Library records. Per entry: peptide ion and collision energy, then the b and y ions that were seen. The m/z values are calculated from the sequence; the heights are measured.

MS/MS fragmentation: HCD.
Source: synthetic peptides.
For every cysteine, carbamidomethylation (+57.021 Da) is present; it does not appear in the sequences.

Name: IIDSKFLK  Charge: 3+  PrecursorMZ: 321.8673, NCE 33
147.1128(999) "y1"
204.1363(20) "y3++"
227.1754(90) "b2"
260.1969(509) "y2"
268.1837(30) "y4++"
279.1683(10) "b5++"
311.6998(200) "y5++"
342.2024(30) "b3"
369.2133(110) "y6++"
407.2653(829) "y3"
425.7553(20) "y7++"
535.3602(210) "y4"
622.3923(390) "y5"
737.4192(669) "y6"

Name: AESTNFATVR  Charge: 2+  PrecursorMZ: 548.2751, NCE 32
175.1190(110) "y1"
201.0870(400) "b2"
274.1874(50) "y2"
288.1190(60) "b3"
375.2350(170) "y3"
446.2722(390) "y4"
593.3406(370) "y5"
707.3835(490) "y6"
808.4312(280) "y7"
895.4632(999) "y8"
1024.5059(30) "y9"

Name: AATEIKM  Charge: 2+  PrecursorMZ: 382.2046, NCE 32
143.0815(430) "b2"
150.0583(509) "y1"
244.1292(110) "b3"
278.1533(999) "y2"
311.1674(70) "y5++"
391.2374(380) "y3"
520.2800(170) "y4"
614.3508(100) "b6"
621.3276(340) "y5"
692.3647(110) "y6"

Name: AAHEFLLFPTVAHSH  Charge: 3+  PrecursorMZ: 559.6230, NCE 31
156.0768(170) "y1"
226.1060(10) "y4++"
243.1088(140) "y2"
275.6403(20) "y5++"
280.1404(70) "b3"
326.1641(30) "y6++"
335.1714(30) "b6++"
374.6905(999) "y7++"
380.1677(200) "y3"
391.7134(20) "b7++"
409.1830(130) "b4"
448.2247(110) "y8++"
451.2048(200) "y4"
465.2476(10) "b8++"
550.2732(240) "y5"
556.2514(260) "b5"
651.3209(350) "y6"
669.3355(779) "b6"
748.3737(769) "y7"
782.4196(739) "b7"
895.4421(60) "y8"
929.4880(190) "b8"

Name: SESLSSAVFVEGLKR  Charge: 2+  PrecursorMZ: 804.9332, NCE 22
175.1190(192) "y1"
217.0819(192) "b2"
303.2139(77) "y2"
304.1139(269) "b3"
417.1980(115) "b4"
473.3195(269) "y4"
504.2300(115) "b5"
553.3218(38) "y10++"
596.8379(307) "y11++"
602.3621(230) "y5"
653.3799(230) "y12++"
662.2991(154) "b7"
696.8959(807) "y13++"
701.4304(269) "y6"
761.3676(192) "b8"
848.4988(999) "y7"
908.4360(77) "b9"
947.5673(653) "y8"
1007.5044(38) "b10"
1018.6044(423) "y9"
1105.6365(500) "y10"
1136.5470(38) "b11"
1192.6685(653) "y11"
1305.7526(38) "y12"
1392.7845(115) "y13"

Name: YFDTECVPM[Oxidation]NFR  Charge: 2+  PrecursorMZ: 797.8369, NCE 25
175.1190(50) "y1"
311.1390(130) "b2"
322.1874(30) "y2"
426.1660(120) "b3"
436.2303(30) "y3"
527.2136(70) "b4"
583.2657(30) "y4"
656.2562(70) "b5"
680.3185(999) "y5"
716.3052(30) "y11++"
779.3868(180) "y6"
816.2869(60) "b6"
915.3553(100) "b7"
939.4175(330) "y7"
1068.4601(170) "y8"
1169.5078(140) "y9"
1284.5348(270) "y10"

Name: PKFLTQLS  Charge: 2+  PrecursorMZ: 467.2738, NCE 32
106.0499(619) "y1"
219.1339(609) "y2"
226.1550(549) "b2"
294.1812(70) "b5++"
347.1925(40) "y3"
358.2105(240) "b6++"
373.2234(360) "b3"
414.7525(50) "b7++"
448.2402(30) "y4"
486.3075(390) "b4"
587.3552(180) "b5"
715.4138(999) "b6"
828.4978(110) "b7"
836.4876(60) "y7"